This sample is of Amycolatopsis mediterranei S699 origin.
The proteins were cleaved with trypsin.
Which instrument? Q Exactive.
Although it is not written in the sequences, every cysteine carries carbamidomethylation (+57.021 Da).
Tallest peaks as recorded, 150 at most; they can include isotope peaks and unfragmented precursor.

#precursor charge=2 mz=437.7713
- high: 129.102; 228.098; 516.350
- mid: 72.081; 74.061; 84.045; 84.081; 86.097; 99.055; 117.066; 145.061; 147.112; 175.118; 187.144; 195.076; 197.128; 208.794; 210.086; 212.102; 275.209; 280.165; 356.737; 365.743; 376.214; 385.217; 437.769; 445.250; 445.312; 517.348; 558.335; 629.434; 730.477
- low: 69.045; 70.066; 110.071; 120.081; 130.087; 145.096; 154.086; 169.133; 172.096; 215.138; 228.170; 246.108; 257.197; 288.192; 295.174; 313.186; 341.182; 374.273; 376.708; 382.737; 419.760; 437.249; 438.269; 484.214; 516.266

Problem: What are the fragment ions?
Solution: 72.081 immonium V, 74.061 immonium T, 84.081 immonium K-NH3, 86.097 immonium L/I, 117.066 a2, 129.102 y1-H2O, 130.087 y1-NH3, 145.061 b2, 147.112 y1, 187.144 int. TI-CO, 197.128 int. TI-H2O, 215.138 int. TI, 228.098 b3-H2O, 228.170 int. VK, 246.108 b3, 257.197 y2-H2O, 275.209 y2, 341.182 b4-H2O, 356.737 y7-H2O^2+, 365.743 y7^2+, 374.273 y3, 437.769 precursor^2+, 438.269 precursor^2+ isotope, 445.312 y4, 516.350 y5, 629.434 y6, 730.477 y7

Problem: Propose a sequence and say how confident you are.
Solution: GSTIAAVKK
Match confidence: 99%